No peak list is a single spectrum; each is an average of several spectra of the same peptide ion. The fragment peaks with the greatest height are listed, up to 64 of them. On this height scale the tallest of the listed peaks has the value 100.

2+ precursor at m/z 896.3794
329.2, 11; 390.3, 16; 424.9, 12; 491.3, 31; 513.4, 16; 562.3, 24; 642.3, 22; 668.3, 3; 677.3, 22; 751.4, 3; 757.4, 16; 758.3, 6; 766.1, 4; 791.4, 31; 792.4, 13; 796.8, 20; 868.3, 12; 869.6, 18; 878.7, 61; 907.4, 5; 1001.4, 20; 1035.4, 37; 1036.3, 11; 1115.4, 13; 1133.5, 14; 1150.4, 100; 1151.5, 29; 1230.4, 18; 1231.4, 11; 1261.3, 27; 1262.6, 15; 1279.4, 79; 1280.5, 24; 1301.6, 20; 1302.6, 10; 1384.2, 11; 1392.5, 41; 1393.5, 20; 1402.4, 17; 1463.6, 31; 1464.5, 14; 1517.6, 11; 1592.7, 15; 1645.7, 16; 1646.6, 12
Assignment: AQEALEDEDNDATNEK (very strong)
Modified residues: none
Calculated monoisotopic mass: 1790.7442 Da
Bonds covered: 12 of 15
Protein: DNA-directed RNA polymerase I subunit rpa1 (rpa1, P15398)
Residues: 1377-1392
Order not shown by the fragments: A1-Q2, E8-D9, N14-E15
Interpreted peaks: y(10) at 1150.4 | y(11) at 1279.4 | y(12) at 1392.5 | y(9) at 1035.4 | y(7) at 791.4 | y(13) at 1463.6 | y(4) at 491.3 | y(10) iso1 at 1151.5 | y(11) iso1 at 1280.5 | y(5) at 562.3 | b(6) at 642.3 | y(6) at 677.3 | b(12) at 1301.6 | b(9) at 1001.4 | y(12) iso1 at 1393.5 | y(14)²⁺ at 796.8 | b(11) at 1230.4 | b(13) at 1402.4 | b(15) at 1645.7 | b(7) at 757.4 | b(5) at 513.4 | y(3) at 390.3 | y(11)-NH3 at 1262.6 | y(14) at 1592.7 | y(13) iso1 at 1464.5 | y(10)-NH3 at 1133.5 | y(7) iso1 at 792.4 | b(10) at 1115.4 | b(15) iso1 at 1646.6 | b(8)-H2O at 868.3 | y(9) iso1 at 1036.3 | b(3) at 329.2 | b(11) iso1 at 1231.4 | b(12) iso1 at 1302.6 | b(7) iso1 at 758.3

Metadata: The origin of the sample is Schizosaccharomyces pombe. Fragment ions were generated by CID. Fragment masses are of low resolution, good to about 0.5 m/z.